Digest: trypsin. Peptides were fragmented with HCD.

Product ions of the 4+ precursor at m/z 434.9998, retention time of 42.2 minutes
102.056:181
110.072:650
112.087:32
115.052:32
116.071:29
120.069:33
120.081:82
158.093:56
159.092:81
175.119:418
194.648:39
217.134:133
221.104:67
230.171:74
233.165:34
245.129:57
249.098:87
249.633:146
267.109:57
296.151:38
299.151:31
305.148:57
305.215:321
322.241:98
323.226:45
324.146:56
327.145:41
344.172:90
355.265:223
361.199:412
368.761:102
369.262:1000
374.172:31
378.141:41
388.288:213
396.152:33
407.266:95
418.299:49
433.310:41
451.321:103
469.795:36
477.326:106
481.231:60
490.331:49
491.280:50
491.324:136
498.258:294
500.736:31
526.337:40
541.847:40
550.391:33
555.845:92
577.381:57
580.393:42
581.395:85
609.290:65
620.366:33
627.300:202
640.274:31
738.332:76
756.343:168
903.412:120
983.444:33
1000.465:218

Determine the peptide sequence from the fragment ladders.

Taking the precursor at m/z 434.9998 with its charge of 4+, we get a neutral mass of 1735.970 Da.

From a start of water plus a proton (19.018), the y ions read from the C-terminal end:
y1 175.119: +156.101 = R
y2 361.199: +186.080 = W
y3 498.258: +137.059 = H
y4 627.300: +129.042 = E
y5 756.343: +129.043 = E
y6 903.412: +147.069 = F
y7 1000.465: +97.053 = P
Step from the final y ion to the whole peptide (MH+): 736.51 = K(+304.21) with the terminal +304.21

For the matched peptide, [+304.2071]-K[+304.2071]PFEEHWR, the calculated mass is 1735.966 Da.

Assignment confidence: 99%
Peak annotations:
102.056: E immonium
110.072: H immonium
112.087: R-NH3 immonium
120.081: F immonium
158.093: y1-NH3
159.092: W immonium
175.119: y1
217.134: internal PF-CO
245.129: internal PF
249.098: internal EH-H2O
249.633: y3++
267.109: internal EH
296.151: internal HW-CO
305.148: y4-H2O++
305.215: whole tag
324.146: internal HW
344.172: y2-NH3
361.199: y2
369.262: b1++
374.172: internal PFE
378.141: internal EEH-H2O
396.152: internal EEH
481.231: y3-NH3
491.324: b3++
498.258: y3
500.736: y7++
555.845: b4++
609.290: y4-H2O
620.366: b5++
627.300: y4
640.274: internal PFEEH
738.332: y5-H2O
756.343: y5
903.412: y6
983.444: y7-NH3
1000.465: y7